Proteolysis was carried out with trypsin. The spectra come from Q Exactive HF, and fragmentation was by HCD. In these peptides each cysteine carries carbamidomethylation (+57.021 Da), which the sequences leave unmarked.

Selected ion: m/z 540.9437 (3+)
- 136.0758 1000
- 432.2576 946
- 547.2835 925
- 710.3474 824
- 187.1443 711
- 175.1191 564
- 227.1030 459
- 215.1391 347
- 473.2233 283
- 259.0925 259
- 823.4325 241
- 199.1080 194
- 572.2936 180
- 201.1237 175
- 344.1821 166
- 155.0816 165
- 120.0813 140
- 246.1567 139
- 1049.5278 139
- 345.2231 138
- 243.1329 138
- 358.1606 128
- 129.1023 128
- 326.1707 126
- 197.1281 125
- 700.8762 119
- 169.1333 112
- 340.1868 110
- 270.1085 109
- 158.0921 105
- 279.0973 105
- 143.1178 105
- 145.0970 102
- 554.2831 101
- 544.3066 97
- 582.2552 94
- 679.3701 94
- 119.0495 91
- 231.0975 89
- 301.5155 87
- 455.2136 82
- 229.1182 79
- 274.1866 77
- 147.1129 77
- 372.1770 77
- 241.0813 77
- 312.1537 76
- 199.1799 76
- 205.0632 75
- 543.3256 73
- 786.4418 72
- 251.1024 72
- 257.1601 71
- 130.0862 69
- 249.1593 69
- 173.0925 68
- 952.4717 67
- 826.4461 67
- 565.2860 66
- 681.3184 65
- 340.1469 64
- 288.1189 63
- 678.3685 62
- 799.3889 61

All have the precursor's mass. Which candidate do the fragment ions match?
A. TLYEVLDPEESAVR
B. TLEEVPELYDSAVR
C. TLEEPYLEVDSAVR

B, which is TLEEVPELYDSAVR. Matched b and y fragment ions: 5 for A, 13 for B and 8 for C.

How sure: high
Peak annotations:
mz,ion
175.1191,y1 +R
274.1866,y2 +V
345.2231,y3 +A
432.2576,y4 +S
547.2835,y5 +D
710.3474,y6 +Y
823.4325,y7 +L
952.4717,y8 +E
1049.5278,y9 +P
215.1391,b2 +TL
344.1821,b3 +E
473.2233,b4 +E
572.2936,b5 +V
158.0921,y1-NH3
257.1601,y2-NH3
197.1281,b2-H2O
326.1707,b3-H2O
455.2136,b4-H2O
554.2831,b5-H2O
187.1443,a2
199.1080,internal-PE-CO
201.1237,internal-EV-CO
227.1030,internal-PE
229.1182,internal-EV
231.0975,internal-EE-CO
241.0813,internal-EE-H2O
243.1329,internal-LE
251.1024,internal-YD-CO
259.0925,internal-EE
279.0973,internal-YD
340.1868,internal-PEL
358.1606,internal-EEV
372.1770,internal-LEE
136.0758,imm. Y